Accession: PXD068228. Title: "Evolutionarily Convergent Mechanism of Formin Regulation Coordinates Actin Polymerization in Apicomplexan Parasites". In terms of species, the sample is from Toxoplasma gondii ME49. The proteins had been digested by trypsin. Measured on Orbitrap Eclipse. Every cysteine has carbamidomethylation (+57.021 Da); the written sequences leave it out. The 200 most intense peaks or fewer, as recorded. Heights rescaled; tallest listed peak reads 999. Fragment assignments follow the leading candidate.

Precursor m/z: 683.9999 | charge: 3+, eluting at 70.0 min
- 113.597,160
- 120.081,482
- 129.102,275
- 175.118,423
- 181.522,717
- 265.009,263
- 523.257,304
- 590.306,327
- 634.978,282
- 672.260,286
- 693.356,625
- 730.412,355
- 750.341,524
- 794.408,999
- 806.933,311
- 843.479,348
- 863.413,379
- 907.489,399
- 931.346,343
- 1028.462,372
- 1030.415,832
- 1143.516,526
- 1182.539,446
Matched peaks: 523.257 y5 | 693.356 y7 | 794.408 y8 | 907.489 y9 | 931.346 b8 | 1030.415 b9 | 1143.516 b10 | 129.102 y1-H2O | 730.412 y8-CH4SO
Peptide matches:
  DDKPACDEVIITGLGM[+15.9949]ATK (probable)
PTMs: oxidation on M16
Formula: C85H144N22O32S2
Monoisotopic mass: 2048.9758 Da
Precursor error: +1.0 ppm
Share of listed intensity explained: 47%
Source protein: Alba 2 (TGME49_218820, A0A125YFQ8)
Location: 58-76
Taxon: Toxoplasma gondii